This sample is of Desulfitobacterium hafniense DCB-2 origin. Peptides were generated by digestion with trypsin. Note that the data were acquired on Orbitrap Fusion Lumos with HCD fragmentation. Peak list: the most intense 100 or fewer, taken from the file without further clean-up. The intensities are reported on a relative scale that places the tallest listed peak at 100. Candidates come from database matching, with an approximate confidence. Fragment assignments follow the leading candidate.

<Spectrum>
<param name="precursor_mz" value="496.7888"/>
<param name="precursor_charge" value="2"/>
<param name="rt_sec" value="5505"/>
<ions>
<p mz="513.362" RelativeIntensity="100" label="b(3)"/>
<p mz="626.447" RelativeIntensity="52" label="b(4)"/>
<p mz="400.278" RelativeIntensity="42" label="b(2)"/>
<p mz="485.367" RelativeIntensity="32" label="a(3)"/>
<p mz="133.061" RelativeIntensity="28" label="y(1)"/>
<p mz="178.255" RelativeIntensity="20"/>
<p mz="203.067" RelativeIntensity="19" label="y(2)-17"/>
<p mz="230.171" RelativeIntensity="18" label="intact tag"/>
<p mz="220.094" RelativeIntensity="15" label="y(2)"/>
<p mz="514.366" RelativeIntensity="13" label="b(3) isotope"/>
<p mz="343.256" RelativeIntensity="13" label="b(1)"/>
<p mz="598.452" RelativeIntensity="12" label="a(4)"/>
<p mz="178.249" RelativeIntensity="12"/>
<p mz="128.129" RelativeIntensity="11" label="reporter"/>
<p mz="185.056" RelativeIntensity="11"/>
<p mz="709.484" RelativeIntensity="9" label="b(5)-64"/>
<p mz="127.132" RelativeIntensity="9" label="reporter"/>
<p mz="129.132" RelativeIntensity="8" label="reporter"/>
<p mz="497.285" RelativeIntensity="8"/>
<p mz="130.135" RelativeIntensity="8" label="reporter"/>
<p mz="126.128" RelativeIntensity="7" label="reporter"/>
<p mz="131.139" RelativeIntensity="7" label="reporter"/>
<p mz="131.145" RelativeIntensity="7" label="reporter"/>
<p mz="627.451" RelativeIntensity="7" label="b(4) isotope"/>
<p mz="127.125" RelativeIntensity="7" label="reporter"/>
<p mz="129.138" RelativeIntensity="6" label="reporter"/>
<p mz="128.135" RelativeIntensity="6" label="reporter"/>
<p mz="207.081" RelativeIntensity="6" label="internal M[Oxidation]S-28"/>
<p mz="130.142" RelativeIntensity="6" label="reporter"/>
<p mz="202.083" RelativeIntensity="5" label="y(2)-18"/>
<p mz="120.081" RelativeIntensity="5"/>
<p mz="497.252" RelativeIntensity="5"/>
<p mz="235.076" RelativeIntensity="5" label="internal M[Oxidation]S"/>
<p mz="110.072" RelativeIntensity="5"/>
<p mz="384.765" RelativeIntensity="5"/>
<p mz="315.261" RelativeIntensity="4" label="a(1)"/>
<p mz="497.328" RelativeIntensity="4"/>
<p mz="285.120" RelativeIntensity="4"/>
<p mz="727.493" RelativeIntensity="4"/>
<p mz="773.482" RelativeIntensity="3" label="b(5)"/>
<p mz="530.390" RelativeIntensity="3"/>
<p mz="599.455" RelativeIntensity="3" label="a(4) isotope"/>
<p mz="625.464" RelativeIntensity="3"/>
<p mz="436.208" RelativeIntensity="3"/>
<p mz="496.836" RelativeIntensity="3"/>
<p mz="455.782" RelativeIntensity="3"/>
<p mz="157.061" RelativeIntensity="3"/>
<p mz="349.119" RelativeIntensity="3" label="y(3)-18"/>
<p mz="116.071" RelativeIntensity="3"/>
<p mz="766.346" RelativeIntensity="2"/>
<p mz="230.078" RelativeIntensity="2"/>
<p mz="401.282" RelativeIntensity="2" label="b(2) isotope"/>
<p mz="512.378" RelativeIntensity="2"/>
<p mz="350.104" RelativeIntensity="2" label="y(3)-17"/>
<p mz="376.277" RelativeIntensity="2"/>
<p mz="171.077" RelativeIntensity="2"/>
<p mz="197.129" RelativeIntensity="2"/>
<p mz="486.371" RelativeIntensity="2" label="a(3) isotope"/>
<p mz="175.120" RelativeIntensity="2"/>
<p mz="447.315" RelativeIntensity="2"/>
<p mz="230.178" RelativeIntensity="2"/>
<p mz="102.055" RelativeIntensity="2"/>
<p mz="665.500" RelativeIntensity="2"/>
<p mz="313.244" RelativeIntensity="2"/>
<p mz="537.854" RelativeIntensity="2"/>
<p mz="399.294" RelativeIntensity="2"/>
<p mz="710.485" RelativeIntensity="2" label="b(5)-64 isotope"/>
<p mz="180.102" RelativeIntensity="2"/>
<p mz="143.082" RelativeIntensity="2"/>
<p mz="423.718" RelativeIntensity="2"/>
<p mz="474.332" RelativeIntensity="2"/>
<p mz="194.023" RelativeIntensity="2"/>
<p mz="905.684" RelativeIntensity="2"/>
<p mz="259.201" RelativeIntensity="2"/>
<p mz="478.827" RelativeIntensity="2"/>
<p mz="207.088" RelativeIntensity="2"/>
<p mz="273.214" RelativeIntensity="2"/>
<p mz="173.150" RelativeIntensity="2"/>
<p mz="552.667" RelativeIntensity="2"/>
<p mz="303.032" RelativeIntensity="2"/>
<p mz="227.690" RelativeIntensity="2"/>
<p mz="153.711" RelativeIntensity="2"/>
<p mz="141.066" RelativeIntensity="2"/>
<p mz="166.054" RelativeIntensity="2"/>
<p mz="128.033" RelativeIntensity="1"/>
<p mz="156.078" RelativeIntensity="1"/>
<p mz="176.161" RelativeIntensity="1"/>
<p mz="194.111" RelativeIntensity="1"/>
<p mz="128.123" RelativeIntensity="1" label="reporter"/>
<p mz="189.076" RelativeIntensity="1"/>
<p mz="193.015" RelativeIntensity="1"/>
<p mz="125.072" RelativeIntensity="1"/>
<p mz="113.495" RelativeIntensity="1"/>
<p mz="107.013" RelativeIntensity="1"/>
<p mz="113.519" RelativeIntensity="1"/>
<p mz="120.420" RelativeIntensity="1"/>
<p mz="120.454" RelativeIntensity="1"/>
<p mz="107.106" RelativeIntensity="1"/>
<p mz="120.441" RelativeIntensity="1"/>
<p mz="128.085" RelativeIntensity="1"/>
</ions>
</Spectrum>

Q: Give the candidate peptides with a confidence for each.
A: [TMT6plex]-LGLIM[Oxidation]SN (0.99)

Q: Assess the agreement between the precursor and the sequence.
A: Since the calculated m/z is 496.7860, the error works out to +5.6 ppm.

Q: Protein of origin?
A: histidine kinase (Dhaf_2790, B8FX95), residues 20 to 26.